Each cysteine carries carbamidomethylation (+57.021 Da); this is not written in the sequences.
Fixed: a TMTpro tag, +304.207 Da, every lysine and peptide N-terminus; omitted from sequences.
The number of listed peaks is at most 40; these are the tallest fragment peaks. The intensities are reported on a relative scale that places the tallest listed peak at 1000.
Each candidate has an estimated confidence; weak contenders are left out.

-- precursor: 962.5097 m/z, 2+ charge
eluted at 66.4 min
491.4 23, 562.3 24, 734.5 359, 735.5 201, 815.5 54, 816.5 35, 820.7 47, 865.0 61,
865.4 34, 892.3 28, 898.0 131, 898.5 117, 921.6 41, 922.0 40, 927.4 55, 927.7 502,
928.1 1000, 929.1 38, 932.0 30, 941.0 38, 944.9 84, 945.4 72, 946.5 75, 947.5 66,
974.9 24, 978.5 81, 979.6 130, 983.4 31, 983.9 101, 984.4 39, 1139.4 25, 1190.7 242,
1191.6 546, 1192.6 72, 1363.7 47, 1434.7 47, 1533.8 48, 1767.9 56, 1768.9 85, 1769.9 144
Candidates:
1) SVAGDPDATYGLGLQR (possible)
Explained peaks:
| m/z | ion |
|---|---|
| 491.4 | b2 |
| 562.3 | b3 |
| 734.5 | b5 |
| 735.5 | b5 M+1 |
| 946.5 | b7 |
| 978.5 | y9 |
| 1190.7 | y11 |
| 1434.7 | b12-NH3 |

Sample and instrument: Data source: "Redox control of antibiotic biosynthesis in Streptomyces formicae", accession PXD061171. Biological source: Streptomyces formicae. The sample: material: whole-cell biomass; medium: SFM agar; time: 5 days growth. The digestion used trypsin. Spectra were recorded on Orbitrap Eclipse using CID fragmentation. The fragment scans are low resolution (about ±0.5 m/z).